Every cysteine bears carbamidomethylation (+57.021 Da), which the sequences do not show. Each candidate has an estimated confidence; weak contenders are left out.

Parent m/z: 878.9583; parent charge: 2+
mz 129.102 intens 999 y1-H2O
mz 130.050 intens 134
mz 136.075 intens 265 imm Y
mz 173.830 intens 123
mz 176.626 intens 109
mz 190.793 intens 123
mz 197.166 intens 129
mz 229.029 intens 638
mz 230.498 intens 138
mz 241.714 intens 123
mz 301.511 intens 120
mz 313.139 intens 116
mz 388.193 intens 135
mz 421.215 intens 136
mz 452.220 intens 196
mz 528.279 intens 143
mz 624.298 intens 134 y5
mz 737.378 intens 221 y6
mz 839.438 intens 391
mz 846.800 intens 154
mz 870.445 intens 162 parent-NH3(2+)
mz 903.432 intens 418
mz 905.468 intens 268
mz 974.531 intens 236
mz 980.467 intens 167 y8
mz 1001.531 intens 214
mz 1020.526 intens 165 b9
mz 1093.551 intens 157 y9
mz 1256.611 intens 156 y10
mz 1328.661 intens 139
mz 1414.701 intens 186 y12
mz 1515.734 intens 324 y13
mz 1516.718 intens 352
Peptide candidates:
  KITSAYLQDIENAYK (99%)
Molecular formula: C79H125N19O26
Error: -1.3 ppm
Share of listed intensity explained: 39%
Backbone bonds with an ion: 7 of 14
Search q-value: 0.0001
Source protein: NADH dehydrogenase [ubiquinone] 1 alpha subcomplex subunit 10, mitochondrial (NDUFA10, O95299)
Position in protein: 228-242
Protein's organism: Homo sapiens
Stretches of unproven order: K1-I2, S4-A5, Q8-D9, E11-K15

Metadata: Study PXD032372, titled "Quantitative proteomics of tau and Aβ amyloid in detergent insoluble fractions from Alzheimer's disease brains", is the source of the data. Sample source (organism): Homo sapiens. Conditions of this sample: material: frontal cortex; clinical group: Alzheimer's disease. Proteins were proteolysed with Lys-N. Tandem mass spectra were obtained on Orbitrap Eclipse by means of HCD fragmentation.